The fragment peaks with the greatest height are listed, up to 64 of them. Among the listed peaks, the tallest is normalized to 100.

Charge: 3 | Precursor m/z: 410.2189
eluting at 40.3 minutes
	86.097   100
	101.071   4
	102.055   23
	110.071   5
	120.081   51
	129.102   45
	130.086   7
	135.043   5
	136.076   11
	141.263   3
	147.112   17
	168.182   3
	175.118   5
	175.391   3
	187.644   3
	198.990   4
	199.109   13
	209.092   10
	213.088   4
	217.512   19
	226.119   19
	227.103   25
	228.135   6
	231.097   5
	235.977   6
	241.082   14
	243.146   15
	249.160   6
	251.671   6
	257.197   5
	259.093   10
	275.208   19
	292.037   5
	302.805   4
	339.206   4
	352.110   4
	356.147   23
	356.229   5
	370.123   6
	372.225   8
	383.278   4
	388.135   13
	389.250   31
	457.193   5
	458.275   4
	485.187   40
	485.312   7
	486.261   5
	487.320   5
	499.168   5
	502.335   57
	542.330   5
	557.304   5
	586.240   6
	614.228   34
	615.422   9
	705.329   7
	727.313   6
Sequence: PEEEEILNKK
P(correct): 0.99
Mods: none
Elemental formula: C53H89N13O20
Cleavages seen: 8 of 9
Source protein: Small ribosomal subunit protein eS8 (Rps8, P62242)
Location: 131-140
Precursor neutral mass: 1227.635 Da
Fragment matches:
147.112 y1
275.208 y2
389.250 y3
502.335 y4
251.671 y4 2+
615.422 y5
227.103 b2
356.147 b3
485.187 b4
614.228 b5
727.313 b6
129.102 y1-H2O
130.086 y1-NH3
257.197 y2-H2O
372.225 y3-NH3
485.312 y4-NH3
209.092 b2-H2O
199.109 a2
457.193 a4
586.240 a5
228.135 int. LN
231.097 int. EE-CO
241.082 int. EE-H2O
243.146 int. NK
259.093 int. EE
356.229 int. LNK
370.123 int. EEE-H2O
388.135 int. EEE
86.097 Imm-L/I
102.055 Imm-E

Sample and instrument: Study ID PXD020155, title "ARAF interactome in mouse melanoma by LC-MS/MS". Sample source (organism): Mus musculus. Conditions of this sample: strain: NRAS-mutated mouse melanoma cells; material: cultured melanoma cells; medium: HAM F-12 with 10% fetal bovine serum; extract: anti-ARAF immunoprecipitation, on-bead tryptic digest. The enzyme used for digestion was trypsin. Setup: Q Exactive HF-X, HCD.